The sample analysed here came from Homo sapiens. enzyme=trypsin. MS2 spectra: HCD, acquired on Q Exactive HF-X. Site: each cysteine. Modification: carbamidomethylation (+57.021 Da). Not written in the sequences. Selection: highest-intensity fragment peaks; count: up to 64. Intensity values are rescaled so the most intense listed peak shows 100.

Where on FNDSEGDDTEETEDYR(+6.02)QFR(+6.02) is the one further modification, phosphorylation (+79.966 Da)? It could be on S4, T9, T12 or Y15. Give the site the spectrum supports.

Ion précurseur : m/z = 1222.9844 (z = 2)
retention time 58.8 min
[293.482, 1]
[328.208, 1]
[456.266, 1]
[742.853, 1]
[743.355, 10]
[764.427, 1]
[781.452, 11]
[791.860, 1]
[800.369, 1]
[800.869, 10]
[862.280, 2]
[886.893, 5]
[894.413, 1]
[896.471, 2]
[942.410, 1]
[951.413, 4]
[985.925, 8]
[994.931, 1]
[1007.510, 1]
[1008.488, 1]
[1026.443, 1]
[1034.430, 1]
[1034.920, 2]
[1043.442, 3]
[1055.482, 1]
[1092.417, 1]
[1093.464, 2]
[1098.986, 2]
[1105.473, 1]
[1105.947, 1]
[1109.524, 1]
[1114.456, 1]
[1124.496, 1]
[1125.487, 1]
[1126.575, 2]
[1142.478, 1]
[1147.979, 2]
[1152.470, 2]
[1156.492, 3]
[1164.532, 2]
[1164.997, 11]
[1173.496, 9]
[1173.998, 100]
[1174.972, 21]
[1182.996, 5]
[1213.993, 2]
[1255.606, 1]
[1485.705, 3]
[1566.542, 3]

Agreement with y11^2 at 743.355, y12^2 at 800.869 and y14^2 at 886.893 is found for S4 but not for T9. The site that agrees with y11^2 at 743.355, y12^2 at 800.869 and y14^2 at 886.893 is S4 and not T12. Take y11^2 at 743.355, y5 at 781.452 and y12^2 at 800.869: this evidence fits S4 and not Y15. The residue carrying it is S4: FNDS(+79.97)EGDDTEETEDYR(+6.02)QFR(+6.02).

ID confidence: confident, 99%
Fragment matches: 328.208 [y2], 456.266 [y3], 743.355 [y11^2], 764.427 [y5-17], 781.452 [y5], 791.860 [y12-18^2], 800.869 [y12^2], 862.280 [b8-98], 886.893 [y14^2], 896.471 [y6], 942.410 [y15-18^2], 951.413 [y15^2], 985.925 [y16-98^2], 1007.510 [y7-18], 1008.488 [y7-17], 1034.920 [y16^2], 1043.442 [y17-98^2], 1092.417 [y17^2], 1126.575 [y8], 1173.998 [precursor-98^2], 1255.606 [y9], 1485.705 [y11], 1566.542 [b14-98]